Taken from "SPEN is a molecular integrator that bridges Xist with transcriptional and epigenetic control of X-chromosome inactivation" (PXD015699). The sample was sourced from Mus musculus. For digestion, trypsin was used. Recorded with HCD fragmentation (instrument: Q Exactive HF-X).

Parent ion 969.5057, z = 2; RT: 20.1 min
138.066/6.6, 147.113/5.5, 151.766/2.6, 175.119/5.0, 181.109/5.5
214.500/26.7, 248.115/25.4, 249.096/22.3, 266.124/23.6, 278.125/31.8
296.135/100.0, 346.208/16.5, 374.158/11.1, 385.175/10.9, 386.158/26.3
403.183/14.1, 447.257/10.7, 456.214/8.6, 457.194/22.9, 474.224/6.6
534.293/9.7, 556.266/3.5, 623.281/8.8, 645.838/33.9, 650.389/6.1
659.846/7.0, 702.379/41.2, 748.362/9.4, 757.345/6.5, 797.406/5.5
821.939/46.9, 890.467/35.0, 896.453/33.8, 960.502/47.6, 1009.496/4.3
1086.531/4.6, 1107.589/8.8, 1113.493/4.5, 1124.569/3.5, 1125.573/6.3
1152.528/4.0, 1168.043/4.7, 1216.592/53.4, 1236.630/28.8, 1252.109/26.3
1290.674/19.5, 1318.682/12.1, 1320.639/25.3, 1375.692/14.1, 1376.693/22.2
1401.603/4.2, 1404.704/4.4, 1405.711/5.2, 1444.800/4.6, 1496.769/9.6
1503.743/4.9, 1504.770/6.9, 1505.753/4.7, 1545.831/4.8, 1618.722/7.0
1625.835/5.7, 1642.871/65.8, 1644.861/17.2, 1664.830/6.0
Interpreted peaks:
- 147.11: y1 +K
- 346.21: y4 +AGA
- 447.26: y5 +T
- 534.29: y6 +S
- 702.38: y8 +PA
- 1444.80: y14
- 1545.83: y15 +T
- 1642.87: y16 +P
- 821.94: y16^2
- 890.47: y17^2 +H
- 296.14: b3 +SAH
- 623.28: b6 +PTE
- 1107.59: b10
- 1236.63: b11 +E
- 1404.70: b13 +PA
- 896.45: b18^2
- 1625.84: y16-17
- 278.13: b3-18
- 960.50: p-18^2
- 1405.71: b13 iso1
What it could be:
1. SAHPTESLRKEPASTAGAK (very high, 99%)
Formula: C81H136N26O29; Monoisotopic mass: 1936.9967 Da; Precursor mass error: +0.1 ppm; Backbone bonds with an ion: 11 of 18; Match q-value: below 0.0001; Source protein: Breast cancer type 1 susceptibility protein homolog (Brca1, P48754); Taxon: Mus musculus; Precursor neutral mass: 1936.997 Da